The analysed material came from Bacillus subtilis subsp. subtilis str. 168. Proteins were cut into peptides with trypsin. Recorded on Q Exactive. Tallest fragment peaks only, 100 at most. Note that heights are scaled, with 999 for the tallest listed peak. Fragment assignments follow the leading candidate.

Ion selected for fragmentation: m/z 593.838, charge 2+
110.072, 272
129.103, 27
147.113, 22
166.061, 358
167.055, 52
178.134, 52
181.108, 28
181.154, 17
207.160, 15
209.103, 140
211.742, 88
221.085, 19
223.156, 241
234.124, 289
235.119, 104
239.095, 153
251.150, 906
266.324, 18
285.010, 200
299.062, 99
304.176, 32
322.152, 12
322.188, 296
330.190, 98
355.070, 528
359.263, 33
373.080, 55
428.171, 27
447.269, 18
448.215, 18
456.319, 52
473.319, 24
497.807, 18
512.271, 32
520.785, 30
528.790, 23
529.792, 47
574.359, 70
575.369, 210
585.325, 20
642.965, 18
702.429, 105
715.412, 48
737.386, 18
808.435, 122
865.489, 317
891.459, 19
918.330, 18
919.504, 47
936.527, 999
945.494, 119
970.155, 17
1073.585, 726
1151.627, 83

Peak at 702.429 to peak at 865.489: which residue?
The spacing of 163.060 matches tyrosine (Y), whose residue mass is 163.063.

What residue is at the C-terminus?
K (lysine).

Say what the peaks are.
147.113 y1, 473.319 y4, 702.429 y6, 865.489 y7, 936.527 y8, 1073.585 y9, 251.150 b2, 322.188 b3, 520.785 b9^2+, 129.103 y1-H2O, 919.504 y8-NH3, 304.176 b3-H2O, 512.271 b9-NH3^2+, 223.156 a2, 585.325 precursor-NH3^2+, 181.108 internal HA-CO, 209.103 internal HA, 110.072 H immonium

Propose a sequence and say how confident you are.
LHAYQTGLRK
Estimated probability: 99%

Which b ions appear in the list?
b2, b3 and b9.

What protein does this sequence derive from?
6-phosphogluconate dehydrogenase, NAD(+)-dependent, decarboxylating (gntZ, P12013), residues 397 to 406.